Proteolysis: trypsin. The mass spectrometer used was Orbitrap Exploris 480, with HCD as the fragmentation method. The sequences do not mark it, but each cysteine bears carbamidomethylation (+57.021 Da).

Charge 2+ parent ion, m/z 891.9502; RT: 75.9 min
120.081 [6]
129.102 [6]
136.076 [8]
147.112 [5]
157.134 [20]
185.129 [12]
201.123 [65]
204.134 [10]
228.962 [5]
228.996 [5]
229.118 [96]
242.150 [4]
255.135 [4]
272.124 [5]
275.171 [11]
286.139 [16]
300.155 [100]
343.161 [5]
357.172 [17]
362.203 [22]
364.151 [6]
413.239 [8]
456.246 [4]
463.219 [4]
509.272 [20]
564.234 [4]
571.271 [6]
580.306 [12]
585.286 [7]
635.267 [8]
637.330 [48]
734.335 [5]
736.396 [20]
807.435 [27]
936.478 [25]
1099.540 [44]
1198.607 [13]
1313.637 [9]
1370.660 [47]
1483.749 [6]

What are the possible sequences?
- DIAIGDVYEAVGAFSAGK (near certain)

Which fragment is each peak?
120.08 imm F, 129.10 y1-H2O, 136.08 imm Y, 147.11 y1, 157.13 internal-IA-CO, 185.13 internal-IA, 201.12 a2, 204.13 y2, 229.12 b2, 242.15 internal-AIG, 272.12 internal-GDV, 275.17 y3, 286.14 internal-IGD, 300.16 b3, 362.20 y4, 364.15 internal-YEA, 413.24 b4, 463.22 internal-VYEA, 509.27 y5, 580.31 y6, 585.29 b6, 637.33 y7, 736.40 y8, 807.44 y9, 936.48 y10, 1099.54 y11, 1198.61 y12, 1313.64 y13, 1370.66 y14, 1483.75 y15

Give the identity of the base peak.
m/z 300.155 is labelled b3, which refers to the first 3 residues (DIA), charge 1+.

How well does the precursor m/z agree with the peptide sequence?
The mass error is +1.3 ppm, as the calculated m/z is 891.9491.

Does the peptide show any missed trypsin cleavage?
Missed sites: 0.

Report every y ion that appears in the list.
y1, y2, y3, y4, y5, y6, y7, y8, y9, y10, y11, y12, y13, y14 and y15.